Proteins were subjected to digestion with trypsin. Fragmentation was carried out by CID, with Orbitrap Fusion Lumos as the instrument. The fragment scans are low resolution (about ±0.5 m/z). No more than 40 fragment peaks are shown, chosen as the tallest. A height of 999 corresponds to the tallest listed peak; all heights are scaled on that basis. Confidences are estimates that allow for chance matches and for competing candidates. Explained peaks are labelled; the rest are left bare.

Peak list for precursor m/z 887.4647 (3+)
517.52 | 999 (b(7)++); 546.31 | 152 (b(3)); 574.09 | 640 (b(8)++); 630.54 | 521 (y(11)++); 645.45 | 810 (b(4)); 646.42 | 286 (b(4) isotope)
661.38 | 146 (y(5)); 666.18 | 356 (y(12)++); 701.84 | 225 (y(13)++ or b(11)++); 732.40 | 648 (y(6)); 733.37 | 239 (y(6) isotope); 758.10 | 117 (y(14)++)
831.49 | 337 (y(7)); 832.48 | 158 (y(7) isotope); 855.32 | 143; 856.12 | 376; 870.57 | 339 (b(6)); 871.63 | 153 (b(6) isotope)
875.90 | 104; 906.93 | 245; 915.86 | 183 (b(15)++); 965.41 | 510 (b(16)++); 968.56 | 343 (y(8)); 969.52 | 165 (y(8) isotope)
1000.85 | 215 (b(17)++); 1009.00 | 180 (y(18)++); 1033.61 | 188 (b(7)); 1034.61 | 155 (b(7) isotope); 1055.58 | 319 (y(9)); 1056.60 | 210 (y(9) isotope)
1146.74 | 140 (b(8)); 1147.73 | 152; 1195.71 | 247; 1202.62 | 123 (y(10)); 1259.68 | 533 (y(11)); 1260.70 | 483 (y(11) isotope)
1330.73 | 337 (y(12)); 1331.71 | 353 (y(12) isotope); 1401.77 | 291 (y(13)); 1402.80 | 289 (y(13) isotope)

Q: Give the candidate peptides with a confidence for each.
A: [TMT6plex]-STQVPQYLLAAGFSHVAC[Carbamidomethyl]TQPR
Probability correct: 0.99